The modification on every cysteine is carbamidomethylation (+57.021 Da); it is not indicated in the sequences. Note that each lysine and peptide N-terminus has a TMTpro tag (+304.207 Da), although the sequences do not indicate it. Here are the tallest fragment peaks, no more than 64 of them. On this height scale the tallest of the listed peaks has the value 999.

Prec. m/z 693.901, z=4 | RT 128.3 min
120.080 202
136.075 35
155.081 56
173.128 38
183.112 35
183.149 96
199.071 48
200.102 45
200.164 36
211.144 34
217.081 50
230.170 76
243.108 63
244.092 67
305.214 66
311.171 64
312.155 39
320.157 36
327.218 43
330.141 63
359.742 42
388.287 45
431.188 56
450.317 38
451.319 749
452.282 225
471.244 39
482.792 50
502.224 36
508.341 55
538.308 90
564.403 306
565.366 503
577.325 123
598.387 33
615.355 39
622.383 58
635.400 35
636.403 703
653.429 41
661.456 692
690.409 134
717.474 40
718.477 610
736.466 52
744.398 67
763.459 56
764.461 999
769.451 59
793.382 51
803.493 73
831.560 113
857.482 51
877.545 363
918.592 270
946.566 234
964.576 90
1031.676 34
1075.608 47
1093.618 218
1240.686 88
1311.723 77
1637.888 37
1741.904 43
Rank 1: FLAQLSEFATSNQISLGPLK (prob. 0.99)
Mods: only the fixed ones | Elemental formula: C115[13C]14H208N26[15N]4O36 | Backbone bonds with an ion: 16 of 19
Peak identities: immonium F 120.080; internal-GP 155.081; internal-PL-CO 183.149; internal-SE-H2O 199.071; internal-AQ 200.102; internal-PL 211.144; internal-SE 217.081; internal-NQ 243.108; tag ion 305.214; internal-SNQ 330.141; y4^2 359.742; internal-TSNQ 431.188; y1 451.319; b1 452.282; y2 564.403; b2 565.366; b3 636.403; y3 661.456; y4 718.477; a4 736.466; b4 764.461; y5 831.560; b5 877.545; y6 918.592; b6-H2O 946.566; b6 964.576; y7 1031.676; b7-H2O 1075.608; b7 1093.618; b8 1240.686; b9 1311.723; b13 1741.904

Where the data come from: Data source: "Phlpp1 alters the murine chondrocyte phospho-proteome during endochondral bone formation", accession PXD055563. Derived from Mus musculus. Recorded for this sample: material: chondrocytes; extract: total protein (unenriched); fraction: 03. Enzyme: trypsin. Spectra were acquired on Orbitrap Fusion Lumos.